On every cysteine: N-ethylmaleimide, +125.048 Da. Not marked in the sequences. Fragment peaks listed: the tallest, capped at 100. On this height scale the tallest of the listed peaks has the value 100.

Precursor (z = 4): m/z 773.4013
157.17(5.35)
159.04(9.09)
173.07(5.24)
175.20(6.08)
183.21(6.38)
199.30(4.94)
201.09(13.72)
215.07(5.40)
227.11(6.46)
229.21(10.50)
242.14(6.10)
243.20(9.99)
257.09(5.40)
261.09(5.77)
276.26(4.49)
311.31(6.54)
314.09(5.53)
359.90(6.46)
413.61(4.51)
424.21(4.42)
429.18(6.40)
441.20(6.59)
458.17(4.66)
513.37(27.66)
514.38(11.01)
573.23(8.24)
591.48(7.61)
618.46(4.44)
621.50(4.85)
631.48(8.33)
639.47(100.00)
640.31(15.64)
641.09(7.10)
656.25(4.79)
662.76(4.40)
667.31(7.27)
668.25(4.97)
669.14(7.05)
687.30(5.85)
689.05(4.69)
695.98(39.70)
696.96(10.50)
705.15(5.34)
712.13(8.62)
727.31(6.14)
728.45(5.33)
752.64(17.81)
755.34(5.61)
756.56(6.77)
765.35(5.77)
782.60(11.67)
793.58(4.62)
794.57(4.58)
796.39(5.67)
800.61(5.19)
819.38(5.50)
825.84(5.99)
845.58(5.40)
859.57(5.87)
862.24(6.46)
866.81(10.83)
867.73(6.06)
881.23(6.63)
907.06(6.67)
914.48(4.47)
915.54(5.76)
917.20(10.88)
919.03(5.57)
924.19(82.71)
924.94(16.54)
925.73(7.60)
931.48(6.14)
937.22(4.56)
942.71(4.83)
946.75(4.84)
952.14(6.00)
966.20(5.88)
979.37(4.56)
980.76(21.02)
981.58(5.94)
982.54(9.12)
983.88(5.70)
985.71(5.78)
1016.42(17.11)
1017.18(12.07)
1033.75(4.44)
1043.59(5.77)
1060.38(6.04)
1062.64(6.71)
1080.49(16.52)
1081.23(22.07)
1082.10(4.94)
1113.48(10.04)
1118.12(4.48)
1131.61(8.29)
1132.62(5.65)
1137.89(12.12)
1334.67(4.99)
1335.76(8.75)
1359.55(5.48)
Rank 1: DGN(+0.98)ASGTTLLEALDCILPPTRPTDKPLR
Confidence in the match: good, 85%
Modifications: deamidation on N3
Chemical formula: C133H220N36O46S
Calculated mass: 3089.5703 Da
Share of listed intensity explained: 44%
Backbone bonds with an ion: 12 of 27
Measured neutral mass: 3089.576 Da
Residues whose order the peaks leave open: D1-G2, N3-T8, C15-I16, P18-T20, R21-D24, K25-L27
What each peak is: b2 173.07; y1 175.20; y4 513.37; y4 iso1 514.38; y11^2 639.47; b8-H2O 687.30; y12^2 695.98; b8 705.15; y13^2 or y19-H2O^3 752.64; y14^2 866.81; y15^2 924.19; b10 931.48; y16^2 980.76; y8 982.54; y17^2 1016.42; b11 1060.38; y18^2 1080.49; b12-H2O 1113.48; b12 1131.61; b12 iso1 1132.62; b14 1359.55

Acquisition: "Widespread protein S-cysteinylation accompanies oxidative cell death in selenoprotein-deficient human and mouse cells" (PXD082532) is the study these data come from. The study covers Homo sapiens and Mus musculus. The study asks whether disrupting selenocysteine metabolism upstream of GPX4 drives oxidative cell death, measuring protein S-cysteinylation. PSTK-knockout human HT-1080 cells and Txnrd1-knockout mouse Pfa1 cells were treated with or without buthionine sulfoximine to deplete glutathione, in the presence of liproxstatin-1, and cysteinylated, NEM-capped and unmodified cysteines were quantified in the same run. Sample conditions: extract: in-gel tryptic digest. Protease for the digest: trypsin. Measured on Orbitrap Fusion Lumos (HCD). Fragment tolerance: 0.5 m/z.